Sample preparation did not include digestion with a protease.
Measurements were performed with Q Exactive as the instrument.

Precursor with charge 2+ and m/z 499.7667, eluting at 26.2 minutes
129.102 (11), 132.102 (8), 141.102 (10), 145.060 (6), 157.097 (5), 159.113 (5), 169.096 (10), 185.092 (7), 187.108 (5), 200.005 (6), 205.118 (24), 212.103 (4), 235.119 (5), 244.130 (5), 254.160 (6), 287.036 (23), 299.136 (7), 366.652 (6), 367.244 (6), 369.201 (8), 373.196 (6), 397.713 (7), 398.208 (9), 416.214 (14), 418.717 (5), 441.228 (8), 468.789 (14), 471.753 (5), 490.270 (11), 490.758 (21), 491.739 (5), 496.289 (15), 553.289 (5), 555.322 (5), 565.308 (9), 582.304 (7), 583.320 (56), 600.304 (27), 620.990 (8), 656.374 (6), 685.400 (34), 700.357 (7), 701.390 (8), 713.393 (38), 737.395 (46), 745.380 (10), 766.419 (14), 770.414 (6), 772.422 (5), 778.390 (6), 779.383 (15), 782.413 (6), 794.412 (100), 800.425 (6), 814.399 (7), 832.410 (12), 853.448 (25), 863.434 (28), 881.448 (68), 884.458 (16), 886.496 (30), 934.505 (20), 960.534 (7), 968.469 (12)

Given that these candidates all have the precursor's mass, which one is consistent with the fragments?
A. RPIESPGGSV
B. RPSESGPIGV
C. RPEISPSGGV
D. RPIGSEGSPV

Best fit: A

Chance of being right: 99%
Peaks accounted for: 145.060 -> GS internal, 157.097 -> SP-CO internal, 185.092 -> SP internal, 187.108 -> y2-H2O, 205.118 -> y2, 212.103 -> PGG internal, 244.130 -> y3-H2O, 254.160 -> b2, 299.136 -> SPGG internal, 367.244 -> b3, 369.201 -> b7^2, 397.713 -> b8^2, 398.208 -> y5-H2O, 416.214 -> y5, 441.228 -> b9^2, 490.758 -> p-H2O^2, 496.289 -> b4, 555.322 -> a5, 565.308 -> b5-H2O, 583.320 -> b5, 737.395 -> b7, 745.380 -> y8, 766.419 -> a8, 794.412 -> b8, 853.448 -> a9, 863.434 -> b9-H2O, 881.448 -> b9